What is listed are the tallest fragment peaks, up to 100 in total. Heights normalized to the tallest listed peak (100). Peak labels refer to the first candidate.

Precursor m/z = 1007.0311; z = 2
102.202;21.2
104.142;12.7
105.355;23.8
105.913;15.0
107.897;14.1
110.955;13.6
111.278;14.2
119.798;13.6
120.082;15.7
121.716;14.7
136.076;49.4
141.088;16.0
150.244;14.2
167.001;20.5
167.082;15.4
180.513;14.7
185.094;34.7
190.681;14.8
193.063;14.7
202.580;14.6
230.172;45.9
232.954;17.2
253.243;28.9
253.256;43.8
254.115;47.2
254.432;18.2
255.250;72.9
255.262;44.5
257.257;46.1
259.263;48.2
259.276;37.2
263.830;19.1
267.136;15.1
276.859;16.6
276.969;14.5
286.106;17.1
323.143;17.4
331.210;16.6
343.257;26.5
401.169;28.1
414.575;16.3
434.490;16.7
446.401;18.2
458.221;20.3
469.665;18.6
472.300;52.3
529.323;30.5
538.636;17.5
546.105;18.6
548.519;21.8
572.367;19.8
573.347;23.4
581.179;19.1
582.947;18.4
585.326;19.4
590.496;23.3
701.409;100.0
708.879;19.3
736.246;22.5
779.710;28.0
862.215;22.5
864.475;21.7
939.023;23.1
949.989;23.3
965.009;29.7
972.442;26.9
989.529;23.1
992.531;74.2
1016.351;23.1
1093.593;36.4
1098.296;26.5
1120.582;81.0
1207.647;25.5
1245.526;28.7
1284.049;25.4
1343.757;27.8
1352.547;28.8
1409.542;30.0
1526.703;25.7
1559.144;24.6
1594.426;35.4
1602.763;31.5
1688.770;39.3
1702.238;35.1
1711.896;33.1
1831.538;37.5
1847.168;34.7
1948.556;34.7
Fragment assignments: 267.136 [y2], 343.257 [b1], 472.300 [b2], 573.347 [b3], 701.409 [b4], 864.475 [b5], 992.531 [b6], 1120.582 [b7], 120.082 [F immonium], 136.076 [Y immonium], 230.172 [whole tag]
First choice: [+229.1629]-LETQYQQLPSSEITF (90%)
Theoretical neutral mass: 2012.0305 Da
Precursor error: +8.5 ppm
Share of listed intensity explained: 21%
Source protein: Vitellinogen open beta-sheet domain-containing protein (MGAL_10B011716, A0A8B6HL13)
Protein positions: 1271-1285
Taxon: Mytilus galloprovincialis
Termini: one end was not made by the enzyme
Order taken from the database: L8-I13, T14-F15

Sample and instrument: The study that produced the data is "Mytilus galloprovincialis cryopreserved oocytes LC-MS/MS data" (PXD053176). Material from Mytilus galloprovincialis was analysed. Conditions of this sample: material: oocytes; multiplexed conditions: seawater control, DMSO 1.5 M, ethylene glycol 1.5 M, each cryoprotectant with flash freezing or monitored slow freezing; fraction: 3. The digestion used trypsin. Acquired on LTQ Orbitrap Elite.